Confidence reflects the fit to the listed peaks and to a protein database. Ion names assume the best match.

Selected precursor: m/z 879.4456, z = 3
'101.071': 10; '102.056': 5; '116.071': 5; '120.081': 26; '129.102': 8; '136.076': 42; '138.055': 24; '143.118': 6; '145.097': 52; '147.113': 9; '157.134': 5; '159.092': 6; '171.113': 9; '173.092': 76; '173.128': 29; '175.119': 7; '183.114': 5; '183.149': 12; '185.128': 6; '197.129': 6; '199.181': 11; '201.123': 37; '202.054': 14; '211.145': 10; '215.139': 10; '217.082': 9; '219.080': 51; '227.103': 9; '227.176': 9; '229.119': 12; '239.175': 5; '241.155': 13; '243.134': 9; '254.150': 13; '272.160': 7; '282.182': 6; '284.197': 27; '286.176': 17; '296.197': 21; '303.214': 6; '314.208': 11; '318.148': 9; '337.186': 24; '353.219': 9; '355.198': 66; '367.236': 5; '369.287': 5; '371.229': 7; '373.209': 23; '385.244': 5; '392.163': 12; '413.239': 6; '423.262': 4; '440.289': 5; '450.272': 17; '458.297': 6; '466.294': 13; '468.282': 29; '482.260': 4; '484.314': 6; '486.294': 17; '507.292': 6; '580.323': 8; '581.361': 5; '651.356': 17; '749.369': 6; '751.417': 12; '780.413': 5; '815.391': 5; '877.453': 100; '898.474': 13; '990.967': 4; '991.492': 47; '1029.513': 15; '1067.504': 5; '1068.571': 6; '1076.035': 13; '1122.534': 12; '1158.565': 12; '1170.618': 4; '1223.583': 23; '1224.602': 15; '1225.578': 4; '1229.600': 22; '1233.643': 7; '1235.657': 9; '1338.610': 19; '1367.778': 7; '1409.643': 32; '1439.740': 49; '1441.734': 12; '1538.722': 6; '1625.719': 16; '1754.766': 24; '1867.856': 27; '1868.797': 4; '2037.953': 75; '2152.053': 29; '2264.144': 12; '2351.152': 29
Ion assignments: no assignments
Peptide call: not identified

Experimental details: Material from Bacillus subtilis subsp. subtilis str. 168 was analysed. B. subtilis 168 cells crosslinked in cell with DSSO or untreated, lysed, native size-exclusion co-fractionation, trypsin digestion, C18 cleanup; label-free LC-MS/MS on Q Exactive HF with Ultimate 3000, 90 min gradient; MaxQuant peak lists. Recorded for this sample: strain: 168. enzyme=trypsin.